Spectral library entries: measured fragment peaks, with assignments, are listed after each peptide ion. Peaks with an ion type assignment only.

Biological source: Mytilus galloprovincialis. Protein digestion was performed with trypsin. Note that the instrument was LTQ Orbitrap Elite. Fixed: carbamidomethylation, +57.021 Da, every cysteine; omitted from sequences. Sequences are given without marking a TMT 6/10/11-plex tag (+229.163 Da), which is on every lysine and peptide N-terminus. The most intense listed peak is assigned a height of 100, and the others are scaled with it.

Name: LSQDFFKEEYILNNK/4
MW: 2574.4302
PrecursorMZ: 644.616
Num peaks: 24
102.055 5 E immonium
120.081 61 F immonium
136.076 41 Y immonium
230.170 100 intact tag
343.254 20 b1
376.276 38 y1
430.287 13 b2
487.307 12 int(KE)
490.319 36 y2
505.334 7 int(FK)
558.345 11 b3
587.334 20 y3-NH3
604.362 61 y3
634.374 14 int(FKE)
673.372 79 b4
700.416 7 y4-NH3
717.447 26 y4
763.419 6 int(FKEE)
820.438 29 b5
1324.760 19 b7
1425.808 9 a8
1453.807 19 b8
1554.849 20 a9
1582.854 66 b9
ID confidence: 99%